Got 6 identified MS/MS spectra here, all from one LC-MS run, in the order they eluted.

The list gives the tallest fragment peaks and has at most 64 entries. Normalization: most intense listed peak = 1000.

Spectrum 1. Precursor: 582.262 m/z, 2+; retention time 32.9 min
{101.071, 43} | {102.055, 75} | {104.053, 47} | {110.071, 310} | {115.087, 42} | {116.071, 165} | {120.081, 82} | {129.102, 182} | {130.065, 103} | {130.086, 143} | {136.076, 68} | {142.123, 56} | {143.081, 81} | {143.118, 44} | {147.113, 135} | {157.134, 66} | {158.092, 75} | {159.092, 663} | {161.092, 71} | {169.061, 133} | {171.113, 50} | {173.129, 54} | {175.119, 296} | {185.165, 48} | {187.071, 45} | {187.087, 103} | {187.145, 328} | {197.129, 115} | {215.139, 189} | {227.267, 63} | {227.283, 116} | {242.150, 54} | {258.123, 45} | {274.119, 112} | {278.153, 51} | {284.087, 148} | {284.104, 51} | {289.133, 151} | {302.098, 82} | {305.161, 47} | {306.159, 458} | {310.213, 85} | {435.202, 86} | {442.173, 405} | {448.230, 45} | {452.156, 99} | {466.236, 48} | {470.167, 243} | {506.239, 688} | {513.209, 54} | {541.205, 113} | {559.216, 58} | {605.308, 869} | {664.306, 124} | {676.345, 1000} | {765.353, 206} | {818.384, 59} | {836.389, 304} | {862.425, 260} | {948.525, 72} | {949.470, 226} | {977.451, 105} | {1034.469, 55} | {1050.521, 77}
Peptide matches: {"EGDWAVAEMR": "99%"}
Precursor neutral mass: 1162.509 Da
Order taken from the database: none
Peak identities: {"676.345": "y6", "605.308": "y5", "506.239": "y4", "159.092": "immonium W", "306.159": "y2", "175.119": "y1", "862.425": "y7", "470.167": "b4-H2O", "289.133": "y2-NH3", "284.087": "b3-H2O", "169.061": "b2-H2O", "541.205": "b5-H2O", "977.451": "y8", "435.202": "y3", "302.098": "b3", "158.092": "y1-NH3", "102.055": "a1", "559.216": "b5", "1034.469": "y9", "242.150": "int. AVA", "171.113": "int. AV", "104.053": "immonium M", "258.123": "int. WA", "187.071": "b2", "143.118": "int. AV-CO"}

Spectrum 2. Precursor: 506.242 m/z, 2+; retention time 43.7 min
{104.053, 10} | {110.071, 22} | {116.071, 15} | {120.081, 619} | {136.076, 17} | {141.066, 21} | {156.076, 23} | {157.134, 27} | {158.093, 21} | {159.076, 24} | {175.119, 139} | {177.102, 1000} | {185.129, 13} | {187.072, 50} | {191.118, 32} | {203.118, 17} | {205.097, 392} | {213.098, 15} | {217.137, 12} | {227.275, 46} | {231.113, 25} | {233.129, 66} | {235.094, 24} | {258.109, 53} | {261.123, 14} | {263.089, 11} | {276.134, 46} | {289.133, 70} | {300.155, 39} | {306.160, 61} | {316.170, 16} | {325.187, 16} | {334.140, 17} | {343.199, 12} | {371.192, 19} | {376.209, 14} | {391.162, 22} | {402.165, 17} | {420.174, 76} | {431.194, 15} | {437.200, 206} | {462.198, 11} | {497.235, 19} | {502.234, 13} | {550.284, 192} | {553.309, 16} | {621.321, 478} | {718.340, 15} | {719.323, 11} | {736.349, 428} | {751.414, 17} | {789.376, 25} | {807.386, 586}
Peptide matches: {"GFADAIMMR": "99%"}
Precursor neutral mass: 1010.469 Da
Order taken from the database: G1-F2
Peak identities: {"177.102": "a2", "120.081": "immonium F", "807.386": "y7", "621.321": "y5", "736.349": "y6", "205.097": "b2", "437.200": "y3", "550.284": "y4", "175.119": "y1", "420.174": "y3-NH3", "289.133": "y2-NH3", "306.160": "y2", "258.109": "int. ADA", "187.072": "int. AD", "276.134": "b3", "300.155": "int. DAI", "157.134": "int. AI-CO", "789.376": "y7-H2O", "235.094": "int. MM-CO", "159.076": "int. AD-CO", "391.162": "b4", "158.093": "y1-NH3", "497.235": "precursor-H2O++", "371.192": "int. ADAI", "334.140": "int. FAD", "316.170": "int. AIM", "431.194": "int. DAIM", "718.340": "y6-H2O", "185.129": "int. AI", "719.323": "y6-NH3", "263.089": "int. MM", "462.198": "b5", "104.053": "immonium M"}

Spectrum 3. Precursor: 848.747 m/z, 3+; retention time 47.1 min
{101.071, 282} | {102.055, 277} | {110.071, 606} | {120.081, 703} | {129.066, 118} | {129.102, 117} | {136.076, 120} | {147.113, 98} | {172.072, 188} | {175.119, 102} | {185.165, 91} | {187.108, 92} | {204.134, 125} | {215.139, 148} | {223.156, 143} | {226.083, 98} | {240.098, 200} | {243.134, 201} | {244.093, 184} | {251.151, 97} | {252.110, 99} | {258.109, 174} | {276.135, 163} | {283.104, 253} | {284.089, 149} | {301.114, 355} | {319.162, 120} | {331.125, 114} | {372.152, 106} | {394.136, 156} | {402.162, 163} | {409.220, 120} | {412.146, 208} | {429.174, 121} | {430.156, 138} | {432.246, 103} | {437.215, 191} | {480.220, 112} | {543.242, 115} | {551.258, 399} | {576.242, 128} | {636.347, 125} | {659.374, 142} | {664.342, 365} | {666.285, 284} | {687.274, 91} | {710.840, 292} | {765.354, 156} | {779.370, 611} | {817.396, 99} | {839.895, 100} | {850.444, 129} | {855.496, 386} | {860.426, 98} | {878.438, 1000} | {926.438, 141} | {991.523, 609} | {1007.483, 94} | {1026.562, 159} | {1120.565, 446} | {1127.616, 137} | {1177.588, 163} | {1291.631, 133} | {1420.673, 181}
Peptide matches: {"DTNATAQGSVAESNATGNPVNLLDGK": "90%"}
Precursor neutral mass: 2543.219 Da
Order taken from the database: D1-N3, T5-A15, G17-N18, P19-V20, N21-L22
Peak identities: {"855.496": "y8", "101.071": "immonium Q", "102.055": "immonium E", "402.162": "b4", "1026.562": "y10", "659.374": "y6", "1127.616": "y11", "204.134": "y2", "319.162": "y3", "129.102": "y1-H2O", "331.125": "b3", "432.246": "y4", "147.113": "y1", "187.108": "y2-NH3"}

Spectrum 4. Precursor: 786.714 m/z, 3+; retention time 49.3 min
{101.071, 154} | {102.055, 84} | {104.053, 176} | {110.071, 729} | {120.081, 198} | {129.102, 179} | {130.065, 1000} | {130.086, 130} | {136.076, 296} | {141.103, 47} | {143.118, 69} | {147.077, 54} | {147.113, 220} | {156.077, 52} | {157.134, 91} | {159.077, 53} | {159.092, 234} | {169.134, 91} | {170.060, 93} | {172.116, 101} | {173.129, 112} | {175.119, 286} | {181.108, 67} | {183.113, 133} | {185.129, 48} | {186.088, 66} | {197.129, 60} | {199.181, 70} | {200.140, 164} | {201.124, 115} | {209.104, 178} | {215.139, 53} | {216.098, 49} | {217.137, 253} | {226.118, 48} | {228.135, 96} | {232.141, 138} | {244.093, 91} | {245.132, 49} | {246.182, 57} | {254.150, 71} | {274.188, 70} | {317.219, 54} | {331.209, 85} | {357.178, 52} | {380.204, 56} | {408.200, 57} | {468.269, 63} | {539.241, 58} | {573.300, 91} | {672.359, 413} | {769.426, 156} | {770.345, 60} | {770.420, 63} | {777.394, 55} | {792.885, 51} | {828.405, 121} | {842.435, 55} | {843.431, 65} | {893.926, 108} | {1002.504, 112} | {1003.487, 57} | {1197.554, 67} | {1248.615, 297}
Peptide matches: {"LSANWMAAAGHPGEDAGLYEAVK": "90%"}
Precursor neutral mass: 2357.120 Da
Order taken from the database: L1-S2, A3-W5, A8-H11, P12-E20
Peak identities: {"110.071": "immonium H", "1248.615": "y12", "136.076": "immonium Y", "159.092": "immonium W", "147.113": "y1", "129.102": "y1-H2O", "104.053": "immonium M", "183.113": "b2-H2O", "130.086": "y1-NH3", "828.405": "y17++", "201.124": "b2", "173.129": "a2", "893.926": "y18++", "244.093": "int. DAG", "102.055": "immonium E", "254.150": "b3-H2O", "246.182": "y2", "317.219": "y3", "357.178": "int. DAGL", "792.885": "y16++"}

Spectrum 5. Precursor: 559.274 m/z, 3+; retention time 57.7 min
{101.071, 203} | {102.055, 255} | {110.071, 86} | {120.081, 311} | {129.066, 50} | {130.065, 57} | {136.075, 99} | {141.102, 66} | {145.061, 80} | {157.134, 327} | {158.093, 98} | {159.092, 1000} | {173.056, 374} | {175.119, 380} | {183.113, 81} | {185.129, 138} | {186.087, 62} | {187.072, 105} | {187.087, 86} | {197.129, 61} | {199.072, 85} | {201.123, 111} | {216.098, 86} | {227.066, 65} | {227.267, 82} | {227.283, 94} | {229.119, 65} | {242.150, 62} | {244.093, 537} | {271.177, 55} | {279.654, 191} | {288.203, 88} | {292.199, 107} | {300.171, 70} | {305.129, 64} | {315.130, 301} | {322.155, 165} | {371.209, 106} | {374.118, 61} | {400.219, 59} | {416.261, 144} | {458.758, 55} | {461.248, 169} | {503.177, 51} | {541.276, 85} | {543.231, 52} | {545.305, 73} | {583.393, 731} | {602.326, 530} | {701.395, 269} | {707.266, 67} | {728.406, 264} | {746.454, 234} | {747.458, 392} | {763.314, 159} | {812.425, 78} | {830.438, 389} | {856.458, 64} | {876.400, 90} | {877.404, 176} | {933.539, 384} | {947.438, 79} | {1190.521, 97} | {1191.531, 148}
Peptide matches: {"EDEFWLQGLPAQSR": "99%"}
Precursor neutral mass: 1674.800 Da
Order taken from the database: E1-E3, F4-W5, G8-L9, A11-S13
Peak identities: {"159.092": "immonium W", "175.119": "y1", "120.081": "immonium F", "728.406": "y7", "102.055": "a1", "101.071": "immonium Q", "279.654": "y5++", "461.248": "y4", "158.093": "y1-NH3", "541.276": "y5-NH3", "707.266": "b5", "227.066": "b2-H2O", "856.458": "y8", "374.118": "b3", "503.177": "b4-H2O"}

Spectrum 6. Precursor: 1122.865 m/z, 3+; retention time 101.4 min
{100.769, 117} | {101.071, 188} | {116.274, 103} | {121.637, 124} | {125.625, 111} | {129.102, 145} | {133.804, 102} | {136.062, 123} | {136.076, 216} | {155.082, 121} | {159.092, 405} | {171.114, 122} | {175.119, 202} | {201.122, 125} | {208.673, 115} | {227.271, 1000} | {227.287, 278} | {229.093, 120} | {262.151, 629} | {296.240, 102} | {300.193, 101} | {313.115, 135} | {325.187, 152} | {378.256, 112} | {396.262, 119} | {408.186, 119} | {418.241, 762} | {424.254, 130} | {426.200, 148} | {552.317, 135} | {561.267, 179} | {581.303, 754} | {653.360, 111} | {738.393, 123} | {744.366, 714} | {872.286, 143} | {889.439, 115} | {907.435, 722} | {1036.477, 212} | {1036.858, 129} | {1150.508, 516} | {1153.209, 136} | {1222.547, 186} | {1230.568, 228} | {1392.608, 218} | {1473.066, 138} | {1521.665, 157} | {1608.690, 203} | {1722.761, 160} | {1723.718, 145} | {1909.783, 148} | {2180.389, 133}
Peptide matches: {"YTNGGLTVTPGIGVQWNSENQNEYYYGVSR": "90%"}
Precursor neutral mass: 3365.573 Da
Order taken from the database: Y1-T9, P10-W16, N20-Q21, E23-Y24, G27-V28
Peak identities: {"418.241": "y4", "581.303": "y5", "744.366": "y6", "262.151": "y2", "1150.508": "y9", "159.092": "immonium W", "1230.568": "y21++", "1392.608": "y11", "136.076": "immonium Y", "1036.477": "y8", "1608.690": "y13", "175.119": "y1", "101.071": "immonium Q", "1722.761": "y14", "1521.665": "y12", "325.187": "int. PGIG", "552.317": "int. PGIGVQ", "424.254": "int. PGIGV", "201.122": "int. TV", "171.114": "int. GL", "155.082": "int. PG", "229.093": "int. NGG", "889.439": "b9-H2O"}

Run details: Protein cleavage by trypsin. The peptide ions were fragmented by HCD.